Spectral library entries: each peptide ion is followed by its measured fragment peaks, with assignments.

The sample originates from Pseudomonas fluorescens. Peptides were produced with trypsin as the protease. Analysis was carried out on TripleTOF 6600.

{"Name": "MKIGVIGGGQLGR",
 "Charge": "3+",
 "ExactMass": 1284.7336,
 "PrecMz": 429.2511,
 "mzs": [86.096, 129.102, 185.166, 197.128, 199.180, 208.952, 227.176, 232.141, 270.184, 318.921, 341.020, 345.222, 385.245, 426.269, 430.888, 431.249, 456.258, 473.245, 529.316, 530.312, 551.309, 564.313, 586.342, 587.326, 595.378, 635.319, 642.398, 643.405, 644.349, 644.355, 663.380, 748.397, 757.463, 758.445, 928.502, 1043.534, 1131.713, 1266.655, 1285.732],
 "intensities": [8, 2, 2, 2, 1, 3, 1, 2, 1, 2, 1, 3, 1, 1, 11, 21, 2, 3, 5, 5, 2, 4, 2, 9, 1, 13, 5, 6, 48, 2, 5, 1, 2, 1, 2, 4, 1, 11, 100],
 "annotation": ["imm L/I", "", "", "", "", "", "", "y2", "IGV internal", "", "", "y3", "", "", "", "", "y4-NH3", "", "b5", "y5", "", "", "", "y6", "", "", "b6", "", "y7", "", "", "", "", "", "", "", "", "", ""]}
Confidence in the match: 0.99